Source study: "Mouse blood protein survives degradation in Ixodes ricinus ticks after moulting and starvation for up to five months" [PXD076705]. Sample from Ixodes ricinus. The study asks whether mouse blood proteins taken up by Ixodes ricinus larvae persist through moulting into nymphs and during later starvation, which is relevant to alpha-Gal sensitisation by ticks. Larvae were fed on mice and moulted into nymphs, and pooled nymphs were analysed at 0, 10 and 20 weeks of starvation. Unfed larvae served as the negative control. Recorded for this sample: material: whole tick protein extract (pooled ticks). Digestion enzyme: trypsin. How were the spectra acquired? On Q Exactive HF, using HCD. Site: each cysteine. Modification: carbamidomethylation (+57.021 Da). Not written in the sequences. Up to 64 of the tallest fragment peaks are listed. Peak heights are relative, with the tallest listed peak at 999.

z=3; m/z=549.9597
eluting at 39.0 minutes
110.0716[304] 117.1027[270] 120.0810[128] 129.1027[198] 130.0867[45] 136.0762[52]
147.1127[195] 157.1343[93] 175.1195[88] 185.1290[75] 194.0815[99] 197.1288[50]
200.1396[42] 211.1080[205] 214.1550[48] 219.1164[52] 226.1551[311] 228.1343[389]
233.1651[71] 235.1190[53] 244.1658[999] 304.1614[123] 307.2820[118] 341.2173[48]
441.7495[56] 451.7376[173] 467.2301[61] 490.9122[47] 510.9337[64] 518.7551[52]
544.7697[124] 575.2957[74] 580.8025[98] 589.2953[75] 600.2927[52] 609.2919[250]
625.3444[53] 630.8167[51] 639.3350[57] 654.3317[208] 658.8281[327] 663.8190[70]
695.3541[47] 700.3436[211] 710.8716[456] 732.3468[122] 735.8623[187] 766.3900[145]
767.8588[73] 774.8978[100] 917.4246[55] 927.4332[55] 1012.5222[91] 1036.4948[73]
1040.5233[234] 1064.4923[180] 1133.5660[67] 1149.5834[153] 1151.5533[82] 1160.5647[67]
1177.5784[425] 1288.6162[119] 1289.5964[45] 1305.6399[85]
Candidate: VQLFYDRTPFHPK [very strong]
Elemental formula: C79H114N20O19; Precursor error: +0.2 ppm; Intensity explained: 43%; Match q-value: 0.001; Neutral mass: 1646.857 Da; Residues the ladder does not order: Y5-D6, R7-T8, P9-H11
Labelled peaks: 110.0716 = Imm-H | 120.0810 = Imm-F | 129.1027 = y1-18 | 130.0867 = y1-17 | 136.0762 = Imm-Y | 147.1127 = y1 | 200.1396 = a2 | 211.1080 = b2-17 | 226.1551 = y2-18 | 228.1343 = b2 | 244.1658 = y2 | 341.2173 = b3 | 441.7495 = y7^2+ | 580.8025 = y9^2+ | 625.3444 = y5 | 654.3317 = y10^2+ | 710.8716 = y11^2+ | 774.8978 = y12^2+